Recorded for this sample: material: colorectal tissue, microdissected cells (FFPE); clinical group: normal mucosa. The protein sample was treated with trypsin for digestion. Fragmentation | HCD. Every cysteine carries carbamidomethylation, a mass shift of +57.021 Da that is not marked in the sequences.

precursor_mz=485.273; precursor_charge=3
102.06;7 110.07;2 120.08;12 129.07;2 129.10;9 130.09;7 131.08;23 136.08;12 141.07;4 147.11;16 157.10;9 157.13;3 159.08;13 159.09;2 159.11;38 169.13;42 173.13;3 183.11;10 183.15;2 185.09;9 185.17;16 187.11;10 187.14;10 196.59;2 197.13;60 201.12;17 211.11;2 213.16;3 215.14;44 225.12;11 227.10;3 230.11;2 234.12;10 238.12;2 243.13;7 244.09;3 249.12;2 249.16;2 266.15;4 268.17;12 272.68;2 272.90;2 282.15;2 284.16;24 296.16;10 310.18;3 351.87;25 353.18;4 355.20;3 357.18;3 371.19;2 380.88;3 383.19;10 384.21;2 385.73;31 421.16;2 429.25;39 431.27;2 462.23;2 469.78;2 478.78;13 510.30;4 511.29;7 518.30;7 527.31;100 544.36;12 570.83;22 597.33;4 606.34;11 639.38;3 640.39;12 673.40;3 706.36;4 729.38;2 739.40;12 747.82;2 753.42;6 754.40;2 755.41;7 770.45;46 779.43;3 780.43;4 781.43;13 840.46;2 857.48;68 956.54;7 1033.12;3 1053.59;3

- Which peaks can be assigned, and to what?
  a1	102.06
y1-18	129.10
y1-17	130.09
internal AS-28	131.08
internal AS-18	141.07
y1	147.11
internal SP-28	157.10
internal AS	159.08
internal VS-28	159.11
internal PV-28	169.13
internal SP	185.09
internal VS	187.11
internal PV	197.13
a2	215.14
b2-18	225.12
internal PE	227.10
b2	243.13
internal SPV-18	266.15
y4^2	272.68
internal SPV	284.16
b3-18	296.16
internal ASPV	355.20
internal SPVS	371.19
y10^3	380.88
b4-18	383.19
y6^2	385.73
y7^2	429.25
y3	431.27
y8^2	478.78
y9-18^2	518.30
y9^2	527.31
y4	544.36
y10^2	570.83
y11^2	606.34
y5	673.40
y6	770.45
y7-17	840.46
y7	857.48

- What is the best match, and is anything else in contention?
  #1 ELASPVSPELRQK | firm, 99%